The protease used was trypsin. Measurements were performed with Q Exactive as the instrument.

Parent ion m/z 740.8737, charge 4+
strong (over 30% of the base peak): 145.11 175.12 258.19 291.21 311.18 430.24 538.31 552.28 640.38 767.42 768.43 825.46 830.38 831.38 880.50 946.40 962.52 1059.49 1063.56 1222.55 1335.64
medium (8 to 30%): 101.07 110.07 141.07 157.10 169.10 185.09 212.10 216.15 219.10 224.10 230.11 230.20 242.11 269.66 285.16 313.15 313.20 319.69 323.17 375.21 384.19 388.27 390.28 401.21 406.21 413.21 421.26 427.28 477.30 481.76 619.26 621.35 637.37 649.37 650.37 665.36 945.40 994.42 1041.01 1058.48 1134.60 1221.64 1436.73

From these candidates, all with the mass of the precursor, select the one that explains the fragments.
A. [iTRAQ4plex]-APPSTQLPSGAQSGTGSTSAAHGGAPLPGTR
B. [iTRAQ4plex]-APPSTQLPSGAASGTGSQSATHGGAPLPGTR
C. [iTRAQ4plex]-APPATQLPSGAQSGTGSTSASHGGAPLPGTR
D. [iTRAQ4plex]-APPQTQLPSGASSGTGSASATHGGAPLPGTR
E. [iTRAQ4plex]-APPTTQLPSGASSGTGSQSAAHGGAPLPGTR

D fits best.

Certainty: 90%
What each peak is: Imm-Q at 101.07; Imm-H at 110.07; tag ion at 145.11; y1 at 175.12; internal ASA-H2O at 212.10; b1 at 216.15; internal PSG-H2O at 224.10; internal ASA at 230.11; internal PSG at 242.11; internal PSGA at 313.15; b2 at 313.20; internal PPQ at 323.17; y4-NH3 at 413.21; y4 at 430.24; y10++ at 481.76; b4 at 538.31; internal PPQTQ at 552.28; b5-H2O at 621.35; y6 at 640.38; internal PPQTQL at 665.36; b6 at 767.42; y8 at 768.43; y9 at 825.46; b7 at 880.50; y10 at 962.52; y24++ at 1041.01; y11 at 1063.56; y12 at 1134.60; y13 at 1221.64; y16 at 1436.73